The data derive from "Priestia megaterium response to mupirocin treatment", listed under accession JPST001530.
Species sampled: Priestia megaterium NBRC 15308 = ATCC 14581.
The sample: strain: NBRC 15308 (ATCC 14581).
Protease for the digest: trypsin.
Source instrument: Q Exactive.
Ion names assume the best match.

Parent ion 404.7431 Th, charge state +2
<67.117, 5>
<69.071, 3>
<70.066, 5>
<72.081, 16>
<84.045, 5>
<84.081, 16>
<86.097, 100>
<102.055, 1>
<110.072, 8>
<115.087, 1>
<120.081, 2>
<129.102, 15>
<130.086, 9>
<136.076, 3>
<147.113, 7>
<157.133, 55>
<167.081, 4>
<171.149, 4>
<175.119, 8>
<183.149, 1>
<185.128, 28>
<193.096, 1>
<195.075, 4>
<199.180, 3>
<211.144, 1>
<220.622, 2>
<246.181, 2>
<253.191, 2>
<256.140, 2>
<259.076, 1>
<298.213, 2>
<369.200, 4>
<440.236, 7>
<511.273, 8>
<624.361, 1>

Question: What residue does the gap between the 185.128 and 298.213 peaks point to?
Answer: For a gap of 113.085, the match is leucine or isoleucine (L/I), with residue mass 113.084.

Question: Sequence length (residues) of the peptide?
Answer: The peptide has 8 residues.

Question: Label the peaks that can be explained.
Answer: y1 = 175.119, y3 = 369.200, y4 = 440.236, y4^2 = 220.622, y5 = 511.273, y5^2 = 256.140, y6 = 624.361, b2 = 185.128, b3 = 298.213, a2 = 157.133, immonium L/I = 86.097, immonium H = 110.072

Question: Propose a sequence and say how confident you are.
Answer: ALIAAGHR
Conf.: 99%

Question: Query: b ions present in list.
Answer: b2 and b3.

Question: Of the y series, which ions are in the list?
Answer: y1, y3, y4, y5 and y6.

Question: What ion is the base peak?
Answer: That peak, m/z 86.097, is immonium L/I: the immonium ion of leucine or isoleucine.